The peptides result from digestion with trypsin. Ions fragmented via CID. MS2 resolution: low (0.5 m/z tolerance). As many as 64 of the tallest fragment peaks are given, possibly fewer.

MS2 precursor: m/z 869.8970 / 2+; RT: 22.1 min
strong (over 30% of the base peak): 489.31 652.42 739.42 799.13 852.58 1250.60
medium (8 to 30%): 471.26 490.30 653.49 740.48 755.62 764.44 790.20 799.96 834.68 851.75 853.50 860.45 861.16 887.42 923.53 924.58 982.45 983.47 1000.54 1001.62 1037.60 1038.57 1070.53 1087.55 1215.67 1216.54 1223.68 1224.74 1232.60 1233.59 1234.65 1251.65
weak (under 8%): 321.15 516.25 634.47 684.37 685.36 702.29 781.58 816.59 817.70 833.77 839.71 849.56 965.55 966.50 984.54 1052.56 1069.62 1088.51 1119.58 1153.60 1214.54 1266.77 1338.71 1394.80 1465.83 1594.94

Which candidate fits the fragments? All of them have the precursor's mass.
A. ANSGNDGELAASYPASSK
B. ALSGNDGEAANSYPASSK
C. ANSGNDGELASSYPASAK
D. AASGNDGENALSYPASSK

D, AASGNDGENALSYPASSK.

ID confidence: 99%
Annotation: y3 at 321.15, y5 at 489.31, y6 at 652.42, y7 at 739.42, y8 at 852.58, y9 at 923.53, y10 at 1037.60, y12 at 1223.68, y13 at 1338.71, y15(2+) at 755.62, y16(2+) at 799.13, y17(2+) at 834.68, b6 at 516.25, b8 at 702.29, b10 at 887.42, b11 at 1000.54, b12 at 1087.55, b13 at 1250.60, y5-H2O at 471.26, y6-H2O at 634.47, b8-H2O at 684.37, b8-NH3 at 685.36, b11-H2O at 982.45, b11-NH3 at 983.47, b12-H2O at 1069.62, b12-NH3 at 1070.53, b13-H2O at 1232.60, p-H2O(2+) at 861.16, y5 isotope at 490.30, y6 isotope at 653.49, y7 isotope at 740.48, y8 isotope at 853.50, y9 isotope at 924.58, b11-NH3 isotope at 984.54, b11 isotope at 1001.62, y10 isotope at 1038.57, b12 isotope at 1088.51, y12 isotope at 1224.74, b13 isotope at 1251.65